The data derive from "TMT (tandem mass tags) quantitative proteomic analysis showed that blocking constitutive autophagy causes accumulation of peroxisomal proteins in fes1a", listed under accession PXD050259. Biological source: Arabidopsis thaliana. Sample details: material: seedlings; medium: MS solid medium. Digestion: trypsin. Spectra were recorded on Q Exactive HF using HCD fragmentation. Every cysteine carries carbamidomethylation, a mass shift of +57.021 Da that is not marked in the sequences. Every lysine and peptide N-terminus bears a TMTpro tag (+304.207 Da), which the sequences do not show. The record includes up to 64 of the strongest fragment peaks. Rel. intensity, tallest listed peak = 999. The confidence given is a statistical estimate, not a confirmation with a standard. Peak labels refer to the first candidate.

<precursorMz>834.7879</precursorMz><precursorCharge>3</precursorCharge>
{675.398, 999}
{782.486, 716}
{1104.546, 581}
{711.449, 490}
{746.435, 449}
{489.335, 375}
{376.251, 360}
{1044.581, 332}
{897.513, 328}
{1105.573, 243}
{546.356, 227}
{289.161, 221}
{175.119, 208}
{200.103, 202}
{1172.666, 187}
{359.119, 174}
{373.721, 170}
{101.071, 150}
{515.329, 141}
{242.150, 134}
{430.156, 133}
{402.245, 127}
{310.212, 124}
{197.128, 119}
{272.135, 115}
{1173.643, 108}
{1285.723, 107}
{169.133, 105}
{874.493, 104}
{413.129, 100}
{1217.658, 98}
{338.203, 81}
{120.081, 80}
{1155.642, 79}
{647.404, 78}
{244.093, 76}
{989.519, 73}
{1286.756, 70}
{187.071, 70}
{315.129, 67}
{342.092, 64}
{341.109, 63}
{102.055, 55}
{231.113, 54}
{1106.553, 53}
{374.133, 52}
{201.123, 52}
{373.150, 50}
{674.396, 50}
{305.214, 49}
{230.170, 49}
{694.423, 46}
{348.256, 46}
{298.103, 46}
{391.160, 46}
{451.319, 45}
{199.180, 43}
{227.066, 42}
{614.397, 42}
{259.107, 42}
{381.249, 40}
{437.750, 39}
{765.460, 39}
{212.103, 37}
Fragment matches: 101.071 -> immonium Q, 102.055 -> immonium E, 120.081 -> immonium F, 169.133 -> internal PV-CO, 175.119 -> y1, 187.071 -> internal GE, 197.128 -> internal PV, 200.103 -> internal AQ, 242.150 -> internal LQ, 244.093 -> internal QD, 272.135 -> y2-NH3, 289.161 -> y2, 305.214 -> whole tag, 310.212 -> internal PVL, 315.129 -> internal AQD, 348.256 -> a1, 359.119 -> internal QDD, 376.251 -> b1, 381.249 -> internal APVL, 391.160 -> internal QFD, 402.245 -> y3, 430.156 -> internal AQDD, 489.335 -> b2, 515.329 -> y4, 546.356 -> b3, 614.397 -> y5, 647.404 -> a4, 675.398 -> b4, 694.423 -> y6-NH3, 711.449 -> y6, 746.435 -> b5, 765.460 -> y7-NH3, 782.486 -> y7, 874.493 -> b6, 897.513 -> y8, 989.519 -> b7, 1044.581 -> y9, 1104.546 -> b8, 1285.723 -> y11
Best hit: ALGEAQDDILQFDAPVLINR, 0.99
Mods: only the fixed ones
Chemical formula: C105[13C]7H181N27[15N]2O35
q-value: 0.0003
Measured neutral mass: 2501.342 Da
Order not shown by the fragments: L10-Q11